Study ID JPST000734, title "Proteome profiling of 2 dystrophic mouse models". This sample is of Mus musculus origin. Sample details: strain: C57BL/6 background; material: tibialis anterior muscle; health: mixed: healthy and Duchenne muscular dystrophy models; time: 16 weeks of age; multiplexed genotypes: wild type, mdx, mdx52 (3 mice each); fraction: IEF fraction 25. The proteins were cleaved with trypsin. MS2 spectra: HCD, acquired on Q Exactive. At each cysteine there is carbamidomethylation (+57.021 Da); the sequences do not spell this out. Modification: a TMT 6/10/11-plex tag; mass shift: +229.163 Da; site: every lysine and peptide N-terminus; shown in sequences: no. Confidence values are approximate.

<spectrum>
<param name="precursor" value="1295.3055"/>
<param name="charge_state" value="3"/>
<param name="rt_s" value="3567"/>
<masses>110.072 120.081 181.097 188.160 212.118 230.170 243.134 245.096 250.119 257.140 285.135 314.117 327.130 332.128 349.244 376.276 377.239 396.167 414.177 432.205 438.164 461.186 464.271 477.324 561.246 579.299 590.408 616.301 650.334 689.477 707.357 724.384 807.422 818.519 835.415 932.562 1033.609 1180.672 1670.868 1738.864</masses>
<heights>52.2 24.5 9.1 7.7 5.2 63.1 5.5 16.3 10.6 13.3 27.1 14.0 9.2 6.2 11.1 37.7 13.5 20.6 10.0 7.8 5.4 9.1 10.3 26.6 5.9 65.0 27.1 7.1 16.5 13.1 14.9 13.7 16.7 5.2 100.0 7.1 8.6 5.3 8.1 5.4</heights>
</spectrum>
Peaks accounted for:
ion	m/z
y1	376.28
y2	477.32
y3	590.41
y4	689.48
y5	818.52
y6	932.56
y7	1033.61
y8	1180.67
b1	377.24
b2	464.27
b3	579.30
b4	650.33
b5	707.36
b6	835.42
a1	349.24
a6	807.42
int LE	243.13
int PM(+15.99)	245.10
int FH-CO	257.14
int FH	285.14
int PM(+15.99)S-H2O	314.12
int PND	327.13
int PM(+15.99)S	332.13
int EFH-H2O	396.17
int EFH	414.18
int FHF	432.21
int EFHF	561.25
imm. H	110.07
imm. F	120.08
cleaved tag	230.17
Possible identities:
* FSDAGQPM(+15.99)SFVLEFHFEPNDYFTNEVLTK (confident, 99%)
Theoretical neutral mass: 3882.8857 Da | Precursor mass error: +2.3 ppm | Bonds covered: 14 of 28 | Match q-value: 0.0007 | Protein match: Nucleosome assembly protein 1-like 1 (Nap1l1, P28656) | Location: 203-231 | Species: Mus musculus | Neutral mass: 3882.895 Da | Order not fixed by the main ion series: P7-Y21